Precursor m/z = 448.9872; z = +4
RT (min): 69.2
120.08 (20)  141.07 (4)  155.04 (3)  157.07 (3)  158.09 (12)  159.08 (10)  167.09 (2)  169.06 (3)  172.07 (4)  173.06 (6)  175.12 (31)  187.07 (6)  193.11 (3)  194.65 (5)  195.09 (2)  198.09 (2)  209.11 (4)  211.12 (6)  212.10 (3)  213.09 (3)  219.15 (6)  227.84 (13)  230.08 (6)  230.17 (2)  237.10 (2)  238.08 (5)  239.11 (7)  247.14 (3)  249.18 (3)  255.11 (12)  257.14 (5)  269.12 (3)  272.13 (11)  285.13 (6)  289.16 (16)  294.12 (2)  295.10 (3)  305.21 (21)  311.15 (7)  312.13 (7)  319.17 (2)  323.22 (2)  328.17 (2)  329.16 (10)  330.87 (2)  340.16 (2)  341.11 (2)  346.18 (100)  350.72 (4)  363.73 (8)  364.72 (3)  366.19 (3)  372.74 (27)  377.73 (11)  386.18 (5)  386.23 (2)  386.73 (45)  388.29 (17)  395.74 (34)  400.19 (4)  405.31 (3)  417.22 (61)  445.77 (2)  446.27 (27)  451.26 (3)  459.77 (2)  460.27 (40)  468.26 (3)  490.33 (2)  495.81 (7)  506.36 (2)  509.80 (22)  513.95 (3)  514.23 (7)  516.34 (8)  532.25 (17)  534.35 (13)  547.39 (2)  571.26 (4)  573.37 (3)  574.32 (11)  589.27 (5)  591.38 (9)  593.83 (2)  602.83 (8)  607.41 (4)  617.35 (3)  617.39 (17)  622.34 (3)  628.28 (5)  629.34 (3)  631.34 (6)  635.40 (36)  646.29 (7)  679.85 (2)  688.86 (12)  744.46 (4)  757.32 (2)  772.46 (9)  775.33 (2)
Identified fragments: y1 +R at 175.12; y2 +N at 289.16; y3 +G at 346.18; y4 +A at 417.22; y4²⁺ at 209.11; y5 +D at 532.25; y6 +G at 589.27; y7 +G at 646.29; y8 +E at 775.33; b2 +K[+304.2071]T at 534.35; b3 +T at 635.40; b4 +H at 772.46; b4²⁺ at 386.73; b5²⁺ +F at 460.27; b6²⁺ +V at 509.80; b7²⁺ +E at 574.32; b8²⁺ +G at 602.83; b9²⁺ +G at 631.34; b10²⁺ +D at 688.86; y1-NH3 at 158.09; y2-NH3 at 272.13; y3-H2O at 328.17; y3-NH3 at 329.16; y4-NH3 at 400.19; y5-H2O at 514.23; y6-H2O at 571.26; y7-H2O at 628.28; y8-H2O at 757.32; b2-H2O at 516.34; b3-H2O at 617.39; b4-H2O²⁺ at 377.73; b5-H2O²⁺ at 451.26; b8-H2O²⁺ at 593.83; b9-H2O²⁺ at 622.34; b10-H2O²⁺ at 679.85; a1 at 405.31; a2 at 506.36; a3 at 607.41; a4 at 744.46; int(EG-CO) at 159.08; int(EG-H2O) at 169.06; int(GN) at 172.07; int(GD) at 173.06; int(EG) at 187.07; int(TH-CO) at 211.12; int(FV-CO) at 219.15; int(GGD) at 230.08; int(TH) at 239.11; int(FV) at 247.14; int(HF-CO) at 257.14; int(HF) at 285.13; int(TTH) at 340.16; int(THF) at 386.18; Imm-F at 120.08; intact tag at 305.21
Proposed peptide: K[+304.2071]TTHFVEGGDAGNR
How sure: low
Not ruled out: [+304.2071]-KTTHFVEGGDAGNR [low]
The doubt is over which residue is modified.
Protein's organism: Homo sapiens; Measured neutral mass: 1791.920 Da

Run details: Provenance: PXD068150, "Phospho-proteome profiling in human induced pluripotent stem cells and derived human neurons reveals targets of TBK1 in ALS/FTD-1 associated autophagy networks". Source organism: Homo sapiens. Cell pellets lysed in guanidine HCl, reduced, alkylated, LysC/trypsin digested, TMTpro 18-plex labelled and pooled; TiO2 phosphopeptide enrichment with flow-through kept; high-pH reversed-phase fractionation; Orbitrap LC-MS/MS with HCD MS2. Experimental condition: method: TMTpro 18-plex, Orbitrap HCD MS2. Protein cleavage by trypsin. Which fragmentation method? HCD.